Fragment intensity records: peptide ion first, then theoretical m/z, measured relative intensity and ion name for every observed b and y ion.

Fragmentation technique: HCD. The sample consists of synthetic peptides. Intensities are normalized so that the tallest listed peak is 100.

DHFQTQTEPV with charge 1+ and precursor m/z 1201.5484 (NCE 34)
215.14 11 y2
253.09 100 b2
400.16 96 b3
528.22 62 b4
629.27 27 b5
757.33 24 b6
858.37 13 b7
987.42 20 b8

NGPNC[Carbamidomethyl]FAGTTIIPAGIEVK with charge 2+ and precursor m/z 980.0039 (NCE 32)
147.11 4 y1
172.07 1 b2
246.18 7 y2
269.12 6 b3
375.22 8 y3
383.17 8 b4
488.31 2 y4
543.20 3 b5
545.33 10 y5
616.37 3 y6
690.27 1 b6
713.42 100 y7
761.30 2 b7
826.50 18 y8
894.47 1 y17(2+)
939.59 5 y9
1040.64 9 y10
1133.50 1 b11
1141.68 5 y11
1198.70 19 y12
1269.74 14 y13
1416.81 6 y14
1576.84 2 y15

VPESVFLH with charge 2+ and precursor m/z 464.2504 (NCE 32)
156.08 78 y1
197.13 7 b2
269.16 21 y2
326.17 2 b3
413.20 8 b4
414.72 100 y7(2+)
416.23 16 y3
515.30 5 y4
602.33 42 y5
731.37 31 y6
828.43 11 y7

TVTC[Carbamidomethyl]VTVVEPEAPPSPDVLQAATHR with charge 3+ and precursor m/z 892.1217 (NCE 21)
175.12 2 y1
201.12 6 b2
302.17 2 b3
413.23 1 y3
462.20 5 b4
554.30 1 y10(2+)
555.30 2 y5
561.27 9 b5
646.34 1 y12(2+)
662.32 4 b6
694.87 39 y13(2+)
730.39 6 y14(2+)
761.39 10 b7
843.43 100 y16(2+)
860.45 6 b8
907.96 50 y17(2+)
957.49 64 y18(2+)
989.50 7 b9
1007.02 14 y19(2+)
1057.55 37 y20(2+)
1107.08 8 y21(2+)
1107.59 11 y10
1187.10 5 y22(2+)
1237.62 10 y23(2+)
1286.63 2 b12
1291.68 3 y12
1388.73 6 y13

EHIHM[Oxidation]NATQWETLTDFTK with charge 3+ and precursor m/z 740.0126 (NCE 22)
425.19 33 b7(2+)
475.71 33 b8(2+)
539.74 83 b9(2+)
570.78 33 y9(2+)
611.30 50 y5
632.78 67 b10(2+)
634.81 17 y10(2+)
697.30 83 b11(2+)
724.39 33 y6
747.83 33 b12(2+)
825.44 100 y7
954.48 83 y8
1078.47 33 b9
1140.56 83 y9
1268.62 17 y10

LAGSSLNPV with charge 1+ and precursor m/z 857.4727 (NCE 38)
185.13 28 b2
215.14 100 y2
242.15 20 b3
329.18 18 y3
416.21 10 b5
643.34 3 b7

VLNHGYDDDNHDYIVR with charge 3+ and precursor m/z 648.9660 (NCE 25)
175.12 18 y1
213.16 27 b2
274.19 3 y2
327.20 12 b3
387.27 7 y3
401.71 24 y6(2+)
458.74 55 y7(2+)
464.26 17 b4
516.25 28 y8(2+)
521.28 6 b5
550.33 28 y4
572.24 3 b10(2+)
573.76 31 y9(2+)
631.28 11 y10(2+)
640.77 14 b11(2+)
665.36 41 y5
684.35 4 b6
698.28 23 b12(2+)
712.81 13 y11(2+)
741.32 100 y12(2+)
779.81 10 b13(2+)
799.37 15 b7
802.42 6 y6
809.85 56 y13(2+)
836.36 12 b14(2+)
866.87 68 y14(2+)
885.89 9 b15(2+)
914.40 14 b8
923.41 5 y15(2+)
1029.43 20 b9
1143.47 16 b10
1481.63 2 y12